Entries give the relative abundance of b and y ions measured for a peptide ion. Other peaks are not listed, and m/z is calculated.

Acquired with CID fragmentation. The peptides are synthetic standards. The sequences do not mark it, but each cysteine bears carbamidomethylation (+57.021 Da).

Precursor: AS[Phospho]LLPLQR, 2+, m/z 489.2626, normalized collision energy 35
175.119 = 2 y1
239.043 = 1 b2
303.178 = 2 y2
352.127 = 4 b3
416.262 = 1 y3
465.211 = 46 b4
513.314 = 100 y4
626.398 = 10 y5
675.348 = 1 b6
739.482 = 5 y6
803.406 = 3 b7

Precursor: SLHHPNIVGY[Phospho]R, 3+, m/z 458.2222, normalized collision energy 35
169.595 = 2 b3++
175.119 = 2 y1
201.123 = 6 b2
286.651 = 1 b5++
287.623 = 8 y4++
338.182 = 4 b3
343.672 = 24 b6++
344.165 = 2 y5++
400.214 = 50 b7++
401.186 = 4 y6++
418.149 = 2 y2
449.713 = 100 y7++
475.170 = 69 y3
478.259 = 2 b9++
518.242 = 5 y8++
572.294 = 3 b5
574.238 = 36 y4
586.772 = 73 y9++
599.774 = 3 b10++
643.314 = 1 y10++
686.337 = 5 b6
687.323 = 10 y5
799.421 = 7 b7
801.365 = 2 y6
898.418 = 4 y7

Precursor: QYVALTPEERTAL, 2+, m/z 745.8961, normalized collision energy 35
292.129 = 5 b2
391.198 = 10 b3
458.740 = 1 y8++
460.288 = 3 y4
462.235 = 5 b4
515.282 = 2 y9++
575.319 = 13 b5
589.330 = 5 y5
600.335 = 3 y11++
644.830 = 5 b11++
676.366 = 21 b6
680.349 = 32 b12++
681.867 = 4 y12++
718.373 = 48 y6
815.426 = 100 y7
902.462 = 2 b8
916.473 = 69 y8
1029.557 = 19 y9
1031.504 = 2 b9
1100.595 = 24 y10
1199.663 = 12 y11

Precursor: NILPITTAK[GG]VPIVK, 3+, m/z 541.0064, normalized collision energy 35
228.134 = 7 b2
341.218 = 3 b3
434.784 = 1 y7++
456.318 = 2 y4
485.308 = 1 y8++
555.386 = 1 y5
640.900 = 15 y11++
697.443 = 100 y12++